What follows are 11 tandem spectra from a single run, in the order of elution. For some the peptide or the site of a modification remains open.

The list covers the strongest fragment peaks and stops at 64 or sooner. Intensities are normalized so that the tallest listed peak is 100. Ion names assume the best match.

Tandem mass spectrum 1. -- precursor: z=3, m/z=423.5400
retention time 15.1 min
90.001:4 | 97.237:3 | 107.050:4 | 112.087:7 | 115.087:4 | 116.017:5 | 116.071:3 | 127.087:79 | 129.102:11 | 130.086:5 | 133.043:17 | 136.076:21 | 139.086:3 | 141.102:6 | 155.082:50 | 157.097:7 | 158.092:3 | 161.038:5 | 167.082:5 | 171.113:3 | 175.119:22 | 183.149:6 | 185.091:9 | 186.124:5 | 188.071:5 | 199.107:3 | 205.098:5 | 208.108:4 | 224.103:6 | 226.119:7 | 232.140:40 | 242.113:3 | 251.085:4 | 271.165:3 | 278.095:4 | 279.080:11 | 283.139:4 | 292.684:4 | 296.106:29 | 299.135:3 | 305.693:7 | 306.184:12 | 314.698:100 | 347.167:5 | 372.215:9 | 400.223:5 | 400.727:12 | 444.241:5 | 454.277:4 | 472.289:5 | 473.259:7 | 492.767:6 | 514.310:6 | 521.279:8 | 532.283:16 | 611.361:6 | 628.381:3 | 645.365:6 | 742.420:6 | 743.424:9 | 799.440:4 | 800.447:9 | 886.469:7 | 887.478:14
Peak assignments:
ion	m/z
y(1) +R	175.119
y(5)	628.381
y(5)²⁺	314.698
y(6) +D	743.424
y(6)²⁺	372.215
y(8)²⁺ +TT	473.259
y(1)-NH3	158.092
y(4)-NH3	514.310
y(5)-NH3	611.361
y(5)-H2O²⁺	305.693
y(5)-NH3²⁺	306.184
a(1)	133.043
a(2)	296.106
internal-PTVR	454.277
imm(R-NH3)	112.087
imm(Y)	136.076
What it could be: {"C[+57.0215]YTTDPTVRR": "toss-up, 60%", "anything else": "toss-up, 40%"}

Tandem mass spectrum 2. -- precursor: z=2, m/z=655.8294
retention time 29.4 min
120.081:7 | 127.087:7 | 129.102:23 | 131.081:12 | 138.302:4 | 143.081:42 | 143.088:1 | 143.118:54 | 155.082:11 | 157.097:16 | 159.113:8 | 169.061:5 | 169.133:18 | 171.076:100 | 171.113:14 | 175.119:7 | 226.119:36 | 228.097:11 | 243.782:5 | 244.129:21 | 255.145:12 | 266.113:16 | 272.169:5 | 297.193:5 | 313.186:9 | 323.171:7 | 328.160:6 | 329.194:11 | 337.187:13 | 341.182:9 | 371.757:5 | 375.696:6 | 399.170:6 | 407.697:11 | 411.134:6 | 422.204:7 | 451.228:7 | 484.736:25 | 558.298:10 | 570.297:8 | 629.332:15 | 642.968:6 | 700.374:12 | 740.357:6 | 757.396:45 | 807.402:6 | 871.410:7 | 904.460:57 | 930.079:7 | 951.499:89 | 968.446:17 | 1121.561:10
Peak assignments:
ion	m/z
y(1) +R	175.119
y(2) +P	272.169
y(3) +G	329.194
y(6) +GPS	570.297
y(8)²⁺ +PM[+15.9949]	407.697
y(9) +G	871.410
y(10)²⁺ +P	484.736
b(2) +GV	157.097
b(3) +S	244.129
y(2)-NH3	255.145
y(8)-CH4SO²⁺	375.696
y(10)-CH4SO	904.460
b(3)-H2O	226.119
a(2)	129.102
internal-SVPG	341.182
internal-PGPM[+15.9949]	399.170
What it could be: {"GVSVPGPM[+15.9949]GPSGPR": "very likely, 85%", "GVSVPGP[+15.9949]MGPSGPR": "long shot, 10%"}
The peaks do not settle the modification site.
Calculated monoisotopic mass: 1309.6449 Da; Source protein: Collagen alpha-1(I) chain (Col1a1, P02454)

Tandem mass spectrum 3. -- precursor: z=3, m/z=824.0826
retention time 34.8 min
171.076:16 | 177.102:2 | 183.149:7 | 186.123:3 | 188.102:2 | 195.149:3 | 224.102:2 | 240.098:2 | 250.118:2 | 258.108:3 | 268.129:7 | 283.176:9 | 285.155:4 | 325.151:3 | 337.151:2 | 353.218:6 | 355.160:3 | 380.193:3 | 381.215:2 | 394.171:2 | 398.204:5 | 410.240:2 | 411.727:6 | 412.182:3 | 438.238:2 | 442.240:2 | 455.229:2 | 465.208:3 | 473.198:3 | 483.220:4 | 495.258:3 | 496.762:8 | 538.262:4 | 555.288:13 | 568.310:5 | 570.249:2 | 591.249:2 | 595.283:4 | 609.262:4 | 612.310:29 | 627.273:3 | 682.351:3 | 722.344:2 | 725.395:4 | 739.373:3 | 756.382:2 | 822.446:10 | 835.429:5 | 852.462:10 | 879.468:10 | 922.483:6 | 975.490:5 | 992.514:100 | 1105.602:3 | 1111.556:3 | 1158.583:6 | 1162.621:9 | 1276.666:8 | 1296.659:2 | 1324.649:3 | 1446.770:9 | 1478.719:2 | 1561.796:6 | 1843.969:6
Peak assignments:
ion	m/z
y(4)	442.240
y(5) +P[+15.9949]	555.288
y(6) +G	612.310
y(7) +I	725.395
y(8) +P	822.446
y(8)²⁺	411.727
y(9) +G	879.468
y(10) +P[+15.9949]	992.514
y(10)²⁺	496.762
y(11) +L	1105.602
y(12) +G	1162.621
y(13) +N	1276.666
y(15) +GL	1446.770
y(16) +D	1561.796
y(19) +PGK	1843.969
y(19)²⁺	922.483
y(25)²⁺	1158.583
b(3) +GPP[+15.9949]	268.129
b(4) +G	325.151
b(5) +S	412.182
b(6) +A	483.220
b(8) +GS	627.273
b(11)²⁺ +PGK	455.229
b(17)	1478.719
y(5)-NH3	538.262
y(6)-NH3	595.283
y(10)-NH3	975.490
b(3)-H2O	250.118
b(5)-H2O	394.171
b(6)-H2O	465.208
b(8)-H2O	609.262
internal-P[+15.9949]G	171.076
internal-GK	186.123
internal-P[+15.9949]GS-H2O	240.098
internal-P[+15.9949]GS	258.108
internal-PGK	283.176
internal-GLN	285.155
internal-PP[+15.9949]GS	355.160
internal-LP[+15.9949]GP	381.215
internal-PGKD	398.204
internal-P[+15.9949]GSAGS	473.198
internal-PGKDGL	568.310
What it could be: {"GPP[+15.9949]GSAGSPGKDGLNGLP[+15.9949]GPIGP[+15.9949]P[+15.9949]GPR": "toss-up, 50%", "GP[+15.9949]PGSAGSPGKDGLNGLP[+15.9949]GPIGP[+15.9949]P[+15.9949]GPR": "long shot, 10%", "anything else": "toss-up, 40%"}
The peaks do not settle the modification site.

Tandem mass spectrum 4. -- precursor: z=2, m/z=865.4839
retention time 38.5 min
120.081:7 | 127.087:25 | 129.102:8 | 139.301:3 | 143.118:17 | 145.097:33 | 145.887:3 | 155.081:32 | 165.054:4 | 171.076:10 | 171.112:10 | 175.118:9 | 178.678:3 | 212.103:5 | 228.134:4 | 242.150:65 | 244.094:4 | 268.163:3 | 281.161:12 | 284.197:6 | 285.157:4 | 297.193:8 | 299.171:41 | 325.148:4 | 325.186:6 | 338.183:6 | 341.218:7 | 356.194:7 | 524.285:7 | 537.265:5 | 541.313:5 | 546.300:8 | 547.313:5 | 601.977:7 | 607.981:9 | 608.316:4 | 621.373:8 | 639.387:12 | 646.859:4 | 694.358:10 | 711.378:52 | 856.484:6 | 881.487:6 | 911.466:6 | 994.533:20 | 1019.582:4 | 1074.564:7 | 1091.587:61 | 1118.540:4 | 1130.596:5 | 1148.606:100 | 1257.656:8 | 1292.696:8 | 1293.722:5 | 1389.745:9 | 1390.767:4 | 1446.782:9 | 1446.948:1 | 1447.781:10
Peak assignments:
ion	m/z
y(1) +R	175.118
y(5)	541.313
y(7) +P[+15.9949]G	711.378
y(9) +GI	881.487
y(10) +P[+15.9949]	994.533
y(11) +P	1091.587
y(11)²⁺	546.300
y(12) +G	1148.606
y(14) +P[+15.9949]K	1389.745
y(15) +G	1446.782
b(2) +GL	171.112
b(3) +L	284.197
b(4) +G	341.218
b(7) +P[+15.9949]KG	639.387
b(11)	1019.582
y(5)-NH3	524.285
y(7)-NH3	694.358
y(11)-NH3	1074.564
b(7)-H2O	621.373
a(2)	143.118
parent-H2O²⁺	856.484
internal-GP-CO	127.087
internal-GP	155.081
internal-GP[+15.9949]	171.076
internal-P[+15.9949]K	242.150
internal-GP[+15.9949]K	299.171
internal-GPP[+15.9949]G	325.148
internal-GP[+15.9949]KG	356.194
internal-P[+15.9949]GPP[+15.9949]GV	537.265
y(15) 13C	1447.781
What it could be: {"GLLGP[+15.9949]KGPP[+15.9949]GIP[+15.9949]GPP[+15.9949]GVR": "toss-up, 45%", "anything else": "toss-up, 55%"}

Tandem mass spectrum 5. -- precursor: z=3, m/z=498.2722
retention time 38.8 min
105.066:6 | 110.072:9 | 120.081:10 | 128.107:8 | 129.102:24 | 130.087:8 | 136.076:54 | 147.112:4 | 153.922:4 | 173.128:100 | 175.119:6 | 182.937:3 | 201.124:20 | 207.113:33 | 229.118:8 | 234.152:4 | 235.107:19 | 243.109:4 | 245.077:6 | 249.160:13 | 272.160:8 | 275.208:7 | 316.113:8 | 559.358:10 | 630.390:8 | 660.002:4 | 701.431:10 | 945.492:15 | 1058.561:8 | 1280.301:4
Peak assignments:
ion	m/z
y(1) +K	147.112
y(2) +K	275.208
y(5) +GNL	559.358
y(6) +A	630.390
y(7) +A	701.431
y(9) +DE	945.492
b(2) +SI	201.124
b(3) +A	272.160
y(1)-H2O	129.102
y(1)-NH3	130.087
a(2)	173.128
internal-AY-CO	207.113
internal-LD	229.118
internal-AY	235.107
internal-AGN	243.109
internal-DE	245.077
internal-DEA	316.113
imm(Y)	136.076
What it could be: {"SIAYLDEAAGNLKK": "near certain, 99%"}
Calculated monoisotopic mass: 1491.7933 Da; Source protein: Collagen alpha-1(II) chain (Col2a1, P05539)

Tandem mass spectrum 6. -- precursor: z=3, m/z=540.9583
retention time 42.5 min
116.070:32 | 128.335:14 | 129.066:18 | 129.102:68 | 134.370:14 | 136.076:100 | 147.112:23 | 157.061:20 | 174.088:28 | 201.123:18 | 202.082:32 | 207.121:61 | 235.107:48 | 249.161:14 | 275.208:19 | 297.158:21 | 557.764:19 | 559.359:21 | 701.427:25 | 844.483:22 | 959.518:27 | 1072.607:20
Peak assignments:
ion	m/z
y(1) +K	147.112
y(2) +K	275.208
y(5) +GNL	559.359
y(7) +AA	701.427
y(8) +E[+14.0157]	844.483
y(9) +D	959.518
y(10) +L	1072.607
b(2) +NS	202.082
y(1)-H2O	129.102
b(3)-H2O	297.158
a(2)	174.088
internal-AG	129.066
internal-SI	201.123
internal-AY	235.107
imm(Y)	136.076
What it could be: {"NSIAYLDE[+14.0157]AAGNLKK": "very likely, 85%", "NSIAYLD[+14.0157]EAAGNLKK": "long shot, 5%"}
The peaks do not settle the modification site.
Calculated monoisotopic mass: 1619.8519 Da; Source protein: Collagen alpha-1(II) chain (Col2a1, P05539)

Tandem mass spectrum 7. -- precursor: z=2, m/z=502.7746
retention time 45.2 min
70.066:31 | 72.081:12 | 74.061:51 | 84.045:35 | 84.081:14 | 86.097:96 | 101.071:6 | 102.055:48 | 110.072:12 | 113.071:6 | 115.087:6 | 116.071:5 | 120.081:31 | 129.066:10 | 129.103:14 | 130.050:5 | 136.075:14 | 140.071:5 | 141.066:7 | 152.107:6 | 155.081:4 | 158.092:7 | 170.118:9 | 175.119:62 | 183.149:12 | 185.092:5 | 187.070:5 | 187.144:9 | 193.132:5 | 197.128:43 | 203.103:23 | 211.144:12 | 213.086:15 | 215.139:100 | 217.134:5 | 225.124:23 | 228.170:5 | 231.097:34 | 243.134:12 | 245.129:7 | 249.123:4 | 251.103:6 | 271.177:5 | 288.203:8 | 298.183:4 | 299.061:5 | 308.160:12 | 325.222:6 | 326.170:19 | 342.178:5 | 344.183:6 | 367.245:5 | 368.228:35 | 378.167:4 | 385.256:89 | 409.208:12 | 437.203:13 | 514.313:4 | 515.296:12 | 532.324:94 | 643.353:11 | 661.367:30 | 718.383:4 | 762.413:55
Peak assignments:
ion	m/z
y(1) +R	175.119
y(2) +L	288.203
y(3) +P	385.256
y(4) +F	532.324
y(5) +E	661.367
y(6) +T	762.413
b(2) +EL	243.134
b(3) +T	344.183
y(1)-NH3	158.092
y(2)-NH3	271.177
y(3)-H2O	367.245
y(3)-NH3	368.228
y(4)-H2O	514.313
y(4)-NH3	515.296
y(5)-H2O	643.353
b(2)-H2O	225.124
b(3)-H2O	326.170
a(1)	102.055
a(2)	215.139
internal-PL-CO	183.149
internal-TE-CO	203.103
internal-PL	211.144
internal-TE-H2O	213.086
internal-FP-CO	217.134
internal-TE	231.097
internal-FP	245.129
internal-TEF	378.167
imm(P)	70.066
imm(T)	74.061
imm(E-H2O)	84.045
imm(L/I)	86.097
imm(F)	120.081
What it could be: {"ELTEFPLR": "near certain, 99%"}
Calculated monoisotopic mass: 1003.5338 Da; Source protein: SPARC (Sparc, P16975)

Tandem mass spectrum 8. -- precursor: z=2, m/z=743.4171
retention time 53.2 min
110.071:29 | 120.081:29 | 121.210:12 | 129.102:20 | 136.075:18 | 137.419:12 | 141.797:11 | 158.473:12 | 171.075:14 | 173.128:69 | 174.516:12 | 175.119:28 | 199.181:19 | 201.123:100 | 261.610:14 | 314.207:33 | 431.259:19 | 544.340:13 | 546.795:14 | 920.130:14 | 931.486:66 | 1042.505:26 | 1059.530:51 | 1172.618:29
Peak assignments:
ion	m/z
y(1) +R	175.119
y(3) +E[+14.0157]L	431.259
y(4) +I	544.340
y(8)	931.486
y(9) +Q	1059.530
y(10) +L	1172.618
b(2) +SL	201.123
b(3) +L	314.207
y(9)-NH3	1042.505
a(2)	173.128
What it could be: {"SLLLQGSNEIE[+14.0157]LR": "very likely, 85%", "anything else": "long shot, 15%"}
Calculated monoisotopic mass: 1484.8199 Da; Source protein: Collagen alpha-1(I) chain (Col1a1, P02454)

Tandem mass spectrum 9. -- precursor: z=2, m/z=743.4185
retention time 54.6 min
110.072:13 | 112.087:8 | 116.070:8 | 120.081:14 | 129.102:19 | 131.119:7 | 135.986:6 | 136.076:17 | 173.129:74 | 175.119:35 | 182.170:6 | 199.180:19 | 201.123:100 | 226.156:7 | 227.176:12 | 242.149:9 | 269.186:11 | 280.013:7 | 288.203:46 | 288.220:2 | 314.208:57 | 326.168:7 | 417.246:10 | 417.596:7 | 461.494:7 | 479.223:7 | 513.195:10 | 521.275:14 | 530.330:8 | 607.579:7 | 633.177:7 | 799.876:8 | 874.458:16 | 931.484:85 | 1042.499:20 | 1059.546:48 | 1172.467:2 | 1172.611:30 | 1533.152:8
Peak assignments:
ion	m/z
y(1) +R	175.119
y(2) +L	288.203
y(3) +E	417.246
y(4) +I	530.330
y(7) +SNE[+14.0157]	874.458
y(8) +G	931.484
y(9) +Q	1059.546
b(2) +SL	201.123
b(3) +L	314.208
y(9)-H2O²⁺	521.275
a(2)	173.129
internal-LL-CO	199.180
internal-LL	227.176
internal-LQ	242.149
imm(R-NH3)	112.087
What it could be: {"SLLLQGSNE[+14.0157]IELR": "very likely, 85%", "anything else": "long shot, 15%"}
Calculated monoisotopic mass: 1484.8199 Da; Source protein: Collagen alpha-1(I) chain (Col1a1, P02454)

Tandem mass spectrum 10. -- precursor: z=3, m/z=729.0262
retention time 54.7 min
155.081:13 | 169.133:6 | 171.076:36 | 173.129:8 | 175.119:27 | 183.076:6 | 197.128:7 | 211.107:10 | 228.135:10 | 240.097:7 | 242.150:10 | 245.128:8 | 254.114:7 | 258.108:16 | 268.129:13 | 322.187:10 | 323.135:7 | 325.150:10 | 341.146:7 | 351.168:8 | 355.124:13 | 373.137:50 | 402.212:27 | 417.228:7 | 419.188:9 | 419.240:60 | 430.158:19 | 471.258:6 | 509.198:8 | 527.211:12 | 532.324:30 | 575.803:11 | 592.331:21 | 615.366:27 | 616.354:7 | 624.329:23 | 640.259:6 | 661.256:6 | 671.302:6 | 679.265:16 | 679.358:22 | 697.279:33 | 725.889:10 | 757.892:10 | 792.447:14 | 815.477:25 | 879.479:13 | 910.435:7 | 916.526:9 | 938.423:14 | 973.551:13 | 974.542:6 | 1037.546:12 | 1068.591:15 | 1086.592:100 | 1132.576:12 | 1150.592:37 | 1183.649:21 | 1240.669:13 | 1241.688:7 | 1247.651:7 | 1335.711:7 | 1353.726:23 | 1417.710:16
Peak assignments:
ion	m/z
y(1) +R	175.119
y(2) +F	322.187
y(3) +P	419.240
y(4) +L	532.324
y(5) +M[+15.9949]	679.358
y(6) +L	792.447
y(7) +S	879.479
y(9) +GT	1037.546
y(10) +P[+15.9949]	1150.592
y(10)²⁺	575.803
y(11) +P	1247.651
y(11)²⁺	624.329
y(13) +P[+15.9949]G	1417.710
y(14)²⁺ +P	757.892
b(3) +AGL	242.150
b(8)	671.302
b(11) +PP[+15.9949]G	938.423
y(3)-NH3	402.212
y(5)-CH4SO	615.366
y(7)-CH4SO	815.477
y(8)-CH4SO	916.526
y(9)-CH4SO	973.551
y(10)-CH4SO	1086.592
y(10)-H2O	1132.576
y(11)-CH4SO	1183.649
y(11)-CH4SO²⁺	592.331
y(12)-CH4SO	1240.669
y(13)-CH4SO	1353.726
y(14)-CH4SO²⁺	725.889
internal-P[+15.9949]GS-H2O	240.097
internal-P[+15.9949]GS	258.108
internal-GPP[+15.9949]	268.129
internal-GPP[+15.9949]G	325.150
internal-P[+15.9949]GSD	373.137
internal-P[+15.9949]GSDG	430.158
internal-P[+15.9949]GSDGP	527.211
What it could be: {"AGLP[+15.9949]GSDGPP[+15.9949]GPP[+15.9949]GTSLM[+15.9949]LPFR": "likely, 65%", "anything else": "long shot, 35%"}

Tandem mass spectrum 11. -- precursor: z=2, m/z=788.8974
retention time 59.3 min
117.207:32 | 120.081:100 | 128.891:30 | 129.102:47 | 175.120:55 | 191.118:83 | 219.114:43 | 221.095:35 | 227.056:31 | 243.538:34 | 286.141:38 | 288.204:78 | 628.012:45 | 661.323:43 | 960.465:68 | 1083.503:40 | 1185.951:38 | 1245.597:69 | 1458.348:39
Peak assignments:
ion	m/z
y(1) +R	175.120
y(2) +L	288.204
y(5) +EED	661.323
y(8) +ALD	960.465
y(11) +GDI	1245.597
b(2) +AF	219.114
a(2)	191.118
internal-LGD	286.141
imm(F)	120.081
What it could be: {"AFLGDIALDEEDLR": "very likely, 90%"}
Calculated monoisotopic mass: 1575.7781 Da; Source protein: Metalloendopeptidase (Bmp1, F1M798)

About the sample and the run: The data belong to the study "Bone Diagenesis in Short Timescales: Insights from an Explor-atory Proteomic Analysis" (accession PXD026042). Derived from Rattus rattus. Experimental condition: material: limb bone; extract: acid-insoluble guanidine hydrochloride extract. Digestion: trypsin. The instrument in this experiment was Q Exactive HF.